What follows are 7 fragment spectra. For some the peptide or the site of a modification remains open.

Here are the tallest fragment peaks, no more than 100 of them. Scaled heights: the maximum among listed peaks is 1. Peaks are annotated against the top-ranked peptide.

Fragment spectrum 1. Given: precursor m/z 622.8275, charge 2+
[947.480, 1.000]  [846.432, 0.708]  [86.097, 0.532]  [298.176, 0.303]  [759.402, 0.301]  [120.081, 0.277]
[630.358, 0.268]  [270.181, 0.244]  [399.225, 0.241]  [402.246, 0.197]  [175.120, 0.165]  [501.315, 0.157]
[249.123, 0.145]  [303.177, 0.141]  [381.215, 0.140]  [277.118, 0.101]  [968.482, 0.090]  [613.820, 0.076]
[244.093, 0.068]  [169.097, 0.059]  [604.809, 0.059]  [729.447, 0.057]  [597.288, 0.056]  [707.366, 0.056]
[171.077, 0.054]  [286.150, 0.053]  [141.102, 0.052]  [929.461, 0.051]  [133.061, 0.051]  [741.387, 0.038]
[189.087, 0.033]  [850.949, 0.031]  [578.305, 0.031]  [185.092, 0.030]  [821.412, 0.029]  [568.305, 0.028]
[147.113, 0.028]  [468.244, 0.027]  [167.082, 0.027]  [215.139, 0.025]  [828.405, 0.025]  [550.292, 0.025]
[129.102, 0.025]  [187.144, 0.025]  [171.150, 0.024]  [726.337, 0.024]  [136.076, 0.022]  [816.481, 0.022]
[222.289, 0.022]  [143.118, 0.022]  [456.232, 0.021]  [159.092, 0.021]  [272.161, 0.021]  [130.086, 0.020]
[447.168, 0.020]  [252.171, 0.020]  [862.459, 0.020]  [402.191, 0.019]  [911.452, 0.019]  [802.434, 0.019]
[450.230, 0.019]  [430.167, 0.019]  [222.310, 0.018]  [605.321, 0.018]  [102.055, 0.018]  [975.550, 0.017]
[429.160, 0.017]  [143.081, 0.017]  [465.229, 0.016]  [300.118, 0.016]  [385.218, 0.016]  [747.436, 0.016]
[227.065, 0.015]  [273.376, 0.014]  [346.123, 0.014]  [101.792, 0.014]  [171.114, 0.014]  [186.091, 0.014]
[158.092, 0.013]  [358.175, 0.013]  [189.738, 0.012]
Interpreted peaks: y1 = 175.120 | y2 = 303.177 | y3 = 402.246 | y4 = 501.315 | y5 = 630.358 | y6 = 759.402 | y7 = 846.432 | y8 = 947.480 | b2 = 185.092 | b3 = 298.176 | b4 = 399.225 | y1-NH3 = 158.092 | y2-NH3 = 286.150 | y3-NH3 = 385.218 | y6-H2O = 741.387 | y10-H2O^2+ = 550.292 | b2-H2O = 167.082 | b4-H2O = 381.215 | b5-H2O = 468.244 | b6-H2O = 597.288 | b7-H2O = 726.337 | a3 = 270.181 | precursor-H2O^2+ = 613.820 | GL-CO internal = 143.118 | TS-H2O internal = 171.077 | GL internal = 171.114 | LT-CO internal = 187.144 | TS internal = 189.087 | LT internal = 215.139 | GLT internal = 272.161 | SEE internal = 346.123 | L/I immonium = 86.097 | E immonium = 102.055
Best candidate: (+27.99)-VGLTSEEVVQR
Match confidence: 0.90
Close rivals: none found
Molecular formula: C52H89N15O20
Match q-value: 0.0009
Order not fixed by the main ion series: V1-G2

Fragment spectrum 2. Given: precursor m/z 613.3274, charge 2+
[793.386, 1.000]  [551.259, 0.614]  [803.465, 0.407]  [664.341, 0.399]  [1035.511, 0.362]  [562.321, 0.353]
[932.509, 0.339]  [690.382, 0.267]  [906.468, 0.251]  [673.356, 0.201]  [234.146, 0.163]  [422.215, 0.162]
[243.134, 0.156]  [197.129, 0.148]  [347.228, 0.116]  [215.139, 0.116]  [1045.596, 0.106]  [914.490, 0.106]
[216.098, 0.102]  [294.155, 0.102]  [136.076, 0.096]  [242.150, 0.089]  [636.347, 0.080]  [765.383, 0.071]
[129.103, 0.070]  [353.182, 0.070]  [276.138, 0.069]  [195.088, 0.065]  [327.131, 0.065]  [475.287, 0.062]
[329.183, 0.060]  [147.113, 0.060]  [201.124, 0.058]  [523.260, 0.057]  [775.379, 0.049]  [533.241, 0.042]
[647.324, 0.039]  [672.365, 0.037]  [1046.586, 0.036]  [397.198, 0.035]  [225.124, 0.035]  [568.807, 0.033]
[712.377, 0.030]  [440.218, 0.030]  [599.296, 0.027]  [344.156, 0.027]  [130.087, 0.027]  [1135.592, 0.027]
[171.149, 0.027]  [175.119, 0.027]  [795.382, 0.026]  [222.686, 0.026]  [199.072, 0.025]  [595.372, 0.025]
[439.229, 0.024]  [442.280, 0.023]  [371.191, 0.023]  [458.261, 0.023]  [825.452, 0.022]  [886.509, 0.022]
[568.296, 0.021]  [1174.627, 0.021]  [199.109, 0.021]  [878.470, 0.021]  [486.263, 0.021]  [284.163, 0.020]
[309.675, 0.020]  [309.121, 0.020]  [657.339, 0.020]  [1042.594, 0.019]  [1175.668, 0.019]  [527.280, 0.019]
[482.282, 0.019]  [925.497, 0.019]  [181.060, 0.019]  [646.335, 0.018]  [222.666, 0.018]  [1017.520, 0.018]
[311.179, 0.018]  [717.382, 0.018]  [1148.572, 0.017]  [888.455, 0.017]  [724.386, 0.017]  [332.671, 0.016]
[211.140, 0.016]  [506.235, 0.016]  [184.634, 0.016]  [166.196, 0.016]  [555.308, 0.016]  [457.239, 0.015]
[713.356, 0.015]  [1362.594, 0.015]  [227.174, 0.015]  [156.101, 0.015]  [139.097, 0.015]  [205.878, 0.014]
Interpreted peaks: none
Best candidate: no peptide assigned

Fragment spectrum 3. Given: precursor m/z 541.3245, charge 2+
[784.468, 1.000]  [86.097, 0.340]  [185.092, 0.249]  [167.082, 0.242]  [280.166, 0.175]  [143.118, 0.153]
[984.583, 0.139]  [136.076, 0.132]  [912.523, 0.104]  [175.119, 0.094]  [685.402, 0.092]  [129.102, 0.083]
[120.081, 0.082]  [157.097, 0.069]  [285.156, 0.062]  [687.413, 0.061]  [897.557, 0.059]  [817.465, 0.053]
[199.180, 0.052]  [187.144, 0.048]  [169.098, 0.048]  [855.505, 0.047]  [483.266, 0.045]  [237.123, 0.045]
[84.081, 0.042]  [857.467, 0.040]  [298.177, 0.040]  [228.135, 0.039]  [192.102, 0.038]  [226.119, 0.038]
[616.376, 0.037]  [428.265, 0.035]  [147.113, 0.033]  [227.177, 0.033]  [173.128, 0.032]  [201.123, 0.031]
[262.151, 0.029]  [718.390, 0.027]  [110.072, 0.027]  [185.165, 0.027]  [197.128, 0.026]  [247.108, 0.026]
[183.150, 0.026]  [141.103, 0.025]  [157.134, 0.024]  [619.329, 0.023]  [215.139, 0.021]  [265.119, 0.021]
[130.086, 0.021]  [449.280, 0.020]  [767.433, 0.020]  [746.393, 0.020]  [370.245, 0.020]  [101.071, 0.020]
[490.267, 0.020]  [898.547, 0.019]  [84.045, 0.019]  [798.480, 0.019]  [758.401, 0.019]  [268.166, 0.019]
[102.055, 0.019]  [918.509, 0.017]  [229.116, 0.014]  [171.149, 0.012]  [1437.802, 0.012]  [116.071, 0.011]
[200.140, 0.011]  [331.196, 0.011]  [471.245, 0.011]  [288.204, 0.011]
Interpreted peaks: y1 = 175.119 | y2 = 288.204 | y5 = 616.376 | y6 = 687.413 | y7 = 784.468 | y8 = 897.557 | y8^2+ = 449.280 | y9 = 984.583 | b2 = 185.092 | b3 = 298.177 | y7-NH3 = 767.433 | b2-H2O = 167.082 | b3-H2O = 280.166 | a2 = 157.097 | PA-CO internal = 141.103 | PA internal = 169.098 | SL-CO internal = 173.128 | TI-CO internal = 187.144 | TI-H2O internal = 197.128 | II-CO internal = 199.180 | SL internal = 201.123 | TI internal = 215.139 | II internal = 227.177 | L/I immonium = 86.097
Best candidate: PSLPANTIIR
Match confidence: 0.99
Close rivals: none found
Molecular formula: C48H84N14O14
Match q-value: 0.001
Order not fixed by the main ion series: N6-I8

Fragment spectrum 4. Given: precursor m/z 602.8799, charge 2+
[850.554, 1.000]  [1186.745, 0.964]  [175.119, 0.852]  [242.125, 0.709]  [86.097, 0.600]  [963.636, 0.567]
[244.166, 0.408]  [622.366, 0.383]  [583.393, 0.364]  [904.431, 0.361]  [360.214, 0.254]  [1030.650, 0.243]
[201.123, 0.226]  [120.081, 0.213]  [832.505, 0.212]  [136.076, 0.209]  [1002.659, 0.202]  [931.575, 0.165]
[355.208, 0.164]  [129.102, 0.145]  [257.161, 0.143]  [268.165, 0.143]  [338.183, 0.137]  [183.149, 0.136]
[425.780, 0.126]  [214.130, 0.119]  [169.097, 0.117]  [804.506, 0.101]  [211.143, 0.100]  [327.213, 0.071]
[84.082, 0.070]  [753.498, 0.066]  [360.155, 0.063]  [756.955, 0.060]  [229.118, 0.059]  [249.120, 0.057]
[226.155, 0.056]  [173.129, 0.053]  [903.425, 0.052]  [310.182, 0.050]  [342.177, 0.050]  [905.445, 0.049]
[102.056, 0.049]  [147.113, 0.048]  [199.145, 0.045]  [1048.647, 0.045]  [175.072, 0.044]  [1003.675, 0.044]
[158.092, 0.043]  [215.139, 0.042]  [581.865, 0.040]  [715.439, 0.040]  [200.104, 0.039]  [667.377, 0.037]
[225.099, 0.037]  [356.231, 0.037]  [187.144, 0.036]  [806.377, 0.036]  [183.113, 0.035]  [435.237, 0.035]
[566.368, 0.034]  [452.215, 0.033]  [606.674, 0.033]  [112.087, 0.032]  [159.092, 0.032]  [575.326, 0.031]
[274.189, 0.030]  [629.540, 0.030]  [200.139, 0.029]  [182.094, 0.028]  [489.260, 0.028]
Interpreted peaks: y1 = 175.119 | y2 = 274.189 | y5 = 583.393 | y7 = 753.498 | y8 = 850.554 | y8^2+ = 425.780 | y9 = 963.636 | b2 = 242.125 | b3 = 355.208 | b6 = 622.366 | b7^2+ = 360.214 | b8 = 832.505 | b9 = 931.575 | b10 = 1030.650 | y1-NH3 = 158.092 | y2-NH3 = 257.161 | y3-NH3 = 356.231 | y5-NH3 = 566.368 | b2-NH3 = 225.099 | b3-NH3 = 338.183 | b4-NH3 = 435.237 | a2 = 214.130 | a3 = 327.213 | a8 = 804.506 | PA internal = 169.097 | LP-CO internal = 183.149 | VV internal = 199.145 | LP internal = 211.143 | PAV internal = 268.165 | L/I immonium = 86.097 | R-NH3 immonium = 112.087
Best candidate: (+27.99)-GRLPAVPIVVR
Match confidence: 0.85
Close rivals: none found
Molecular formula: C55H97N17O13
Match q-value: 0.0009
Order not fixed by the main ion series: G1-R2, A5-V6

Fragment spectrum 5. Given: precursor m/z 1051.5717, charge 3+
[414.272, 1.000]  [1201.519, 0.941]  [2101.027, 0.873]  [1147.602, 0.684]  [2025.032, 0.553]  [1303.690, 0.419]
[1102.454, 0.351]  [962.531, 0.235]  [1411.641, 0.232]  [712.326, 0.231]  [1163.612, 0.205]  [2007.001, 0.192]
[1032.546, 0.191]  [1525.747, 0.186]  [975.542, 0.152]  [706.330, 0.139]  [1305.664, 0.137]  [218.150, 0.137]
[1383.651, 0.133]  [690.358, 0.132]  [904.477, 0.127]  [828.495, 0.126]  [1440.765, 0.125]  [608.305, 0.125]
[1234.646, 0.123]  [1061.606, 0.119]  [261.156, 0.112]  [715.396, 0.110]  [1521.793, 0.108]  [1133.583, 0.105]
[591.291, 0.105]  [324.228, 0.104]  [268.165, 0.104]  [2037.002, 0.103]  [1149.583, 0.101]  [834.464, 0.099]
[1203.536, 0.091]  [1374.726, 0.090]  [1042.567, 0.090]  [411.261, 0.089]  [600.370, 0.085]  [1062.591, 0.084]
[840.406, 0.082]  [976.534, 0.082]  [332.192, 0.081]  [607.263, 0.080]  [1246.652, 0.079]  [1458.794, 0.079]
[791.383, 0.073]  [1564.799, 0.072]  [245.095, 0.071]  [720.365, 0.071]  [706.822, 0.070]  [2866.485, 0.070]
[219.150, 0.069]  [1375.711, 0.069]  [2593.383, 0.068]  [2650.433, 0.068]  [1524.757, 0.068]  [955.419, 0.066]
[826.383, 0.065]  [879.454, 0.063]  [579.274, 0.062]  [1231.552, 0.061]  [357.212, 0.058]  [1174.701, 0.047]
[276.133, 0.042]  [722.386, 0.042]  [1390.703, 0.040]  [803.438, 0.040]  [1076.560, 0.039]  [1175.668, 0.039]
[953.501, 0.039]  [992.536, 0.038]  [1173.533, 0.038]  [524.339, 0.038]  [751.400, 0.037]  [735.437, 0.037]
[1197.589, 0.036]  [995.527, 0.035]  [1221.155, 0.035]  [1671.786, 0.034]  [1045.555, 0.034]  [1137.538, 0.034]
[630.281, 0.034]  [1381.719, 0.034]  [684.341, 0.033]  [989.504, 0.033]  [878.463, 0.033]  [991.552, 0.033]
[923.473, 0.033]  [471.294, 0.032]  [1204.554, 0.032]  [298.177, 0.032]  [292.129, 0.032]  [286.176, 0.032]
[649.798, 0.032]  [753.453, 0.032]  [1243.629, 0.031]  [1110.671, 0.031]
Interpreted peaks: y2 = 218.150 | y6 = 608.305 | y8 = 834.464 | y9 = 962.531 | y10 = 1061.606 | y11 = 1174.701 | y26 = 2593.383 | y27 = 2650.433 | y29 = 2866.485 | y6-NH3 = 591.291 | y28-NH3^2+ = 1381.719 | b9-H2O = 923.473 | b19-H2O^2+ = 879.454
Best candidate: LGISEGPWTLVHAAAGGTGSLLVQILSVM(+15.99)GAK selected as M+3
Match confidence: 0.55
Close rivals: none found

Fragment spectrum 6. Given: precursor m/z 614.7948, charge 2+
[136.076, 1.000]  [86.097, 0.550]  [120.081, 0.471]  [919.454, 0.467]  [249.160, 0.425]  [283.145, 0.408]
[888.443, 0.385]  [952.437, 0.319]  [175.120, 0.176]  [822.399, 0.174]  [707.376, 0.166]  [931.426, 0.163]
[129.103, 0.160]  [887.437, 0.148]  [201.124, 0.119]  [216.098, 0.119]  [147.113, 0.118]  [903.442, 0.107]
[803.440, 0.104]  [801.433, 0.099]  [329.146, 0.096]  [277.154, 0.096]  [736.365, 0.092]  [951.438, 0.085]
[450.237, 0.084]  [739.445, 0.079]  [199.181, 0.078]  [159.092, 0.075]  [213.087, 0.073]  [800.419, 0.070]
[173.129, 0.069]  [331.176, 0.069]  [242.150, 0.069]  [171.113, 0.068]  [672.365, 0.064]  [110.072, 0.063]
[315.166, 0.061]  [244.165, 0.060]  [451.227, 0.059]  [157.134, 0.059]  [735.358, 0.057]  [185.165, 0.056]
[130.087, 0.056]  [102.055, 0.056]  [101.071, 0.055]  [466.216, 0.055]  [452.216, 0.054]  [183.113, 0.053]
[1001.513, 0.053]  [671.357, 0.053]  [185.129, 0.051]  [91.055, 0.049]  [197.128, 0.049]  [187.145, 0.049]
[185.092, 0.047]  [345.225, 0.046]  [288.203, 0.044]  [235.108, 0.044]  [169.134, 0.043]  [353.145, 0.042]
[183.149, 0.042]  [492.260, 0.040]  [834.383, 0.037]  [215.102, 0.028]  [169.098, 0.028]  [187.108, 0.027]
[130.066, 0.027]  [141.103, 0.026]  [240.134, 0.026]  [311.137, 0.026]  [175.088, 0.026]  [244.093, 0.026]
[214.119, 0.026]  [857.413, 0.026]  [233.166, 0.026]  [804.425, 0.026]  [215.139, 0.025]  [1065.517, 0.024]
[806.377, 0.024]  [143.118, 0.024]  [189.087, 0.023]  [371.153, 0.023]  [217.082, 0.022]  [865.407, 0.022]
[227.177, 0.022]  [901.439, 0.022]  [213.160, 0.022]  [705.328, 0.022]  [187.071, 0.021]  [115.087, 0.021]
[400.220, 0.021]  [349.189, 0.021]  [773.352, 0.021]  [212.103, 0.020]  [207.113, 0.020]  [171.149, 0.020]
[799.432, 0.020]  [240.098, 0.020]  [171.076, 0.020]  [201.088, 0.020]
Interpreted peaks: none
Best candidate: none found

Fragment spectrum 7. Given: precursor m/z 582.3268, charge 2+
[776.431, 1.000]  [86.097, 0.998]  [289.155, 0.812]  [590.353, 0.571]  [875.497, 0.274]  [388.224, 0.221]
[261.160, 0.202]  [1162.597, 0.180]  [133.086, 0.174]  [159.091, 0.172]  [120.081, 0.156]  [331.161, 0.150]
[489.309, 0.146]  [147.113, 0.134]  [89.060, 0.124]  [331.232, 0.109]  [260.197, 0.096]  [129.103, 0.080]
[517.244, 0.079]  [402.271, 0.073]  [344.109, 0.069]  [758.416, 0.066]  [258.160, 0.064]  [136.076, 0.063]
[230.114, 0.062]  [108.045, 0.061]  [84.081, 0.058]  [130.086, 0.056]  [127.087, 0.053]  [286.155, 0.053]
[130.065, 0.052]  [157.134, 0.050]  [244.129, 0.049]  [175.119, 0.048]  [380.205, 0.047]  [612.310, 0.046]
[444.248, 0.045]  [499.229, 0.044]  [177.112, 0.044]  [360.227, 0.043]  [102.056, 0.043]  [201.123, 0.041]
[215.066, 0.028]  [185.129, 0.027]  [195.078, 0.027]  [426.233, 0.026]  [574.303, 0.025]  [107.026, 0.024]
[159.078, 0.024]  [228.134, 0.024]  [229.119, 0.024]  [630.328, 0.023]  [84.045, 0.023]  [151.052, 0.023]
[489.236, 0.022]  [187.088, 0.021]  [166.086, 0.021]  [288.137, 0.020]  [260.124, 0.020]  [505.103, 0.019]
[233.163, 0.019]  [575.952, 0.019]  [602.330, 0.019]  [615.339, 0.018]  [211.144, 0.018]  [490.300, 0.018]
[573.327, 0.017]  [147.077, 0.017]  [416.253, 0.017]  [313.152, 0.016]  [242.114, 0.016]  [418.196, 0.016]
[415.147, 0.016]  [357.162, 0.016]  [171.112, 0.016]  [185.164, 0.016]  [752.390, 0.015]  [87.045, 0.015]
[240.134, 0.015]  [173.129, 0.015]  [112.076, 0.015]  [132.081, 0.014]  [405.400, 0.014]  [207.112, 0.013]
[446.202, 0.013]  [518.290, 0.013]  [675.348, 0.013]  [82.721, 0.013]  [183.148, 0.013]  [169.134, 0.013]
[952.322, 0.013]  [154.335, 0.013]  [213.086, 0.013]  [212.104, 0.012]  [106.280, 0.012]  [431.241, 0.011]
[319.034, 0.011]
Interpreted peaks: y1 = 147.113 | y2 = 260.197 | y3 = 331.232 | y4 = 402.271 | y5 = 489.309 | y6 = 590.353 | y7 = 776.431 | y8 = 875.497 | b2 = 289.155 | b3 = 388.224 | b4 = 574.303 | b5 = 675.348 | y1-H2O = 129.103 | y1-NH3 = 130.086 | y7-H2O = 758.416 | y7-NH3^2+ = 380.205 | a2 = 261.160 | a3 = 360.227 | precursor-H2O^2+ = 573.327 | AI-CO internal = 157.134 | SA internal = 159.078 | AI internal = 185.129 | SAA-H2O internal = 212.104 | SAA internal = 230.114 | TSA-H2O internal = 242.114 | VW-CO internal = 258.160 | TSA internal = 260.124 | VW internal = 286.155 | WT internal = 288.137 | TSAA internal = 331.161 | WTSA internal = 446.202 | K-NH3 immonium = 84.081 | L/I immonium = 86.097 | F immonium = 120.081 | W immonium = 159.091
Best candidate: (+27.99)-FIVWTSAAIK
Match confidence: 0.85
Close rivals: none found
Molecular formula: C57H86N12O14
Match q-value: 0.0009
Order not fixed by the main ion series: F1-I2

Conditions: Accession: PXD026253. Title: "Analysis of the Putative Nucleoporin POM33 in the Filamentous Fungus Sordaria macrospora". The sample analysed here came from Sordaria macrospora. Enzyme: trypsin. Spectra from Q Exactive HF. Processing: isotope clusters collapsed and converted to charge 1; other peaks left as measured.